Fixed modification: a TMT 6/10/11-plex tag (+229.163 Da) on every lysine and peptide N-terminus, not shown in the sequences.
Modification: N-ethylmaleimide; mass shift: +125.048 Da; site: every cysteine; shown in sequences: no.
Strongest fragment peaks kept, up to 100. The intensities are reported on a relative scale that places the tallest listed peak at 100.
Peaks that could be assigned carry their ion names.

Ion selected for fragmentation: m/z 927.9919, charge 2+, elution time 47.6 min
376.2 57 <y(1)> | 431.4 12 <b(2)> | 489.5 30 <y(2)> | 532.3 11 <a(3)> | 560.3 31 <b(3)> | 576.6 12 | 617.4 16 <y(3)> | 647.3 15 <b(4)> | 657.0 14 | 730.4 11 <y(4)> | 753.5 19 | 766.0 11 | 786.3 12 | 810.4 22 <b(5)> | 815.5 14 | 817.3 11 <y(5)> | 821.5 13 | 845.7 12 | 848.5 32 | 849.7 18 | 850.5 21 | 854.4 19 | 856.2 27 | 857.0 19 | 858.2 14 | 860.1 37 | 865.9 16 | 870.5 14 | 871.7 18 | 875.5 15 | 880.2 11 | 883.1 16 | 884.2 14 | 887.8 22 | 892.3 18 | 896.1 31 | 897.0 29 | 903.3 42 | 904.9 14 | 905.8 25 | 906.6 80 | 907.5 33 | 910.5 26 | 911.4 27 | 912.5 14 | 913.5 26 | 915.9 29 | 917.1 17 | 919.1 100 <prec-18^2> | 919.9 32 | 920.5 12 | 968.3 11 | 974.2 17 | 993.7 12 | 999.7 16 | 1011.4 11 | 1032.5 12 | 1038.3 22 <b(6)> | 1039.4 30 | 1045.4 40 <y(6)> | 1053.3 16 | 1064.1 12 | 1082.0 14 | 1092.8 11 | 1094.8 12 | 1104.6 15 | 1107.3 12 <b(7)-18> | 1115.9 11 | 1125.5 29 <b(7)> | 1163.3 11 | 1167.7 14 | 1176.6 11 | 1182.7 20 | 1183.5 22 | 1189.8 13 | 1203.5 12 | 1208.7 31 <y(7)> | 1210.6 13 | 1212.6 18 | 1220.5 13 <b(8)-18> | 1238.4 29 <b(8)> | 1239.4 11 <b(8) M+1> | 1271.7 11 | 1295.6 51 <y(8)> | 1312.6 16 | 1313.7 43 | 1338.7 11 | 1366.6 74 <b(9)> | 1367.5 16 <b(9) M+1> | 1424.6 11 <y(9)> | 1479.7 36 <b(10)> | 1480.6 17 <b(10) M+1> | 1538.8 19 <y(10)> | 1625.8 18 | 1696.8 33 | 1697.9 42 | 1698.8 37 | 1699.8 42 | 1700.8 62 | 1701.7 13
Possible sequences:
1. SNESYCSLQIK (99%)
Chemical formula: C75[13C]8H133N17[15N]2O26S | Monoisotopic mass: 1853.9599 Da | Mass error: +5.0 ppm | Intensity explained: 32% | Cleavages seen: 10 of 10 | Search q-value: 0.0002 | Protein: Cap-specific mRNA (nucleoside-2'-O-)-methyltransferase 1 (Cmtr1, Q9DBC3) | Position in protein: 498-508 | Species: Mus musculus | Measured neutral mass: 1853.969 Da

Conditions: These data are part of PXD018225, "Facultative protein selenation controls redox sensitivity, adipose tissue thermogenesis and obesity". Derived from Mus musculus. The study developed a mass spectrometric method to detect selenium incorporated into proteins in place of sulfur, focusing on thermogenic adipose tissue in mice. It examined facultative selenocysteine incorporation at cysteine sites such as UCP1 C253 and the effect of dietary selenium supplementation. The enzyme used for digestion was trypsin. Tandem mass spectra were obtained on LTQ Orbitrap Velos by means of CID fragmentation. The fragment scans are low resolution (about ±0.5 m/z).